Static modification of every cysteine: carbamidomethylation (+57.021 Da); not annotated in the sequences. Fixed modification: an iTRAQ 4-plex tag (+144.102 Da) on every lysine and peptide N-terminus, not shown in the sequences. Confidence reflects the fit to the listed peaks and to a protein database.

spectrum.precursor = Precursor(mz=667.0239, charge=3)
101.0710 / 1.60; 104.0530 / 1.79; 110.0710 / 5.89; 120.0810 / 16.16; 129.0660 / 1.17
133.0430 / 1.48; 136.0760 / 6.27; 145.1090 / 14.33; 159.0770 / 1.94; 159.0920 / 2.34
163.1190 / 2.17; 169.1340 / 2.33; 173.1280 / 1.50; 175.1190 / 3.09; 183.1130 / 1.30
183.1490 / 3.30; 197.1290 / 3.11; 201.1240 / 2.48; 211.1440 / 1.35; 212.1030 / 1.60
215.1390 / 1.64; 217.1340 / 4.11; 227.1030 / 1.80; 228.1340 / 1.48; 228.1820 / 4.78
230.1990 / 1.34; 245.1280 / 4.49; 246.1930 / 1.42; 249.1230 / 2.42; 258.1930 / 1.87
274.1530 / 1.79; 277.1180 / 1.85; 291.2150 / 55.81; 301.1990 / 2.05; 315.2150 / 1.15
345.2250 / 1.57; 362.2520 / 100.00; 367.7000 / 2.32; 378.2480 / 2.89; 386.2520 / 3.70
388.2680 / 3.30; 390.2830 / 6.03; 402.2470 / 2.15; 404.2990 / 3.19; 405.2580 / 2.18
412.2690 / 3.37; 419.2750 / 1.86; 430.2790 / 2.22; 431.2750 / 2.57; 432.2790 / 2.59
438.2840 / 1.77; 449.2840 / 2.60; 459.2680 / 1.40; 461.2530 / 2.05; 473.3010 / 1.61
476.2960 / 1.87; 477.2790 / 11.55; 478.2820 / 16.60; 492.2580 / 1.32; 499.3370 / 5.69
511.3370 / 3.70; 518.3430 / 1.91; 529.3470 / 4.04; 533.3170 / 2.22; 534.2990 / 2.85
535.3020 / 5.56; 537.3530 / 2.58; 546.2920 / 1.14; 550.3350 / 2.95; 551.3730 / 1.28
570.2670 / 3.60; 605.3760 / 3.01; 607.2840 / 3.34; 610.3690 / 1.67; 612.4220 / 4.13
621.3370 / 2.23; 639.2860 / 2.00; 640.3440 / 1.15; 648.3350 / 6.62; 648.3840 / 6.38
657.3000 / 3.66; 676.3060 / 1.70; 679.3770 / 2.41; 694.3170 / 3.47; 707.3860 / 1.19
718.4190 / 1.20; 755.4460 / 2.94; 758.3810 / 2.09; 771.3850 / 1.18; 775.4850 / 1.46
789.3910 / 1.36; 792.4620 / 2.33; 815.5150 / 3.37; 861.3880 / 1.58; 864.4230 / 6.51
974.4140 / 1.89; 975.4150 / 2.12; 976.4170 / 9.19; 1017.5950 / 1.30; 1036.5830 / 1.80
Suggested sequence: EFADSLGVPFLETSAK, 0.99
Modified residues: only the fixed ones; Formula: C86[13C]6H143N19[15N]2O28; Calculated mass: 1998.0553 Da; Precursor mass error: -2.7 ppm; Bond coverage: 12 of 15; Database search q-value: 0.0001; Protein's organism: Mus musculus
Fragment assignments: y2 = 362.2520, y1 = 291.2150, imm F = 120.0810, tag ion = 145.1090, b7 = 864.4230, int PF = 245.1280, int PF-CO = 217.1340, b5 = 694.3170, b4 = 607.2840, int VP = 197.1290, y4 = 550.3350, y3 = 449.2840, y3-H2O = 431.2750, int SL = 201.1240, y5 = 679.3770, int VP-CO = 169.1340, y6 = 792.4620, int SA = 159.0770, y8 = 1036.5830, b1 = 274.1530, b5-H2O = 676.3060, y2-NH3 = 345.2250, int SL-CO = 173.1280, b6-H2O = 789.3910, b3 = 492.2580, int SL-H2O = 183.1130

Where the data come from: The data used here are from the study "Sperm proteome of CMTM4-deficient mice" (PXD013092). Species sampled: Mus musculus. The sample: material: sperm; itraq mix: Cmtm4 knockout and wild type. The enzyme used for digestion was trypsin. The mass spectrometer used for acquisition was Q Exactive.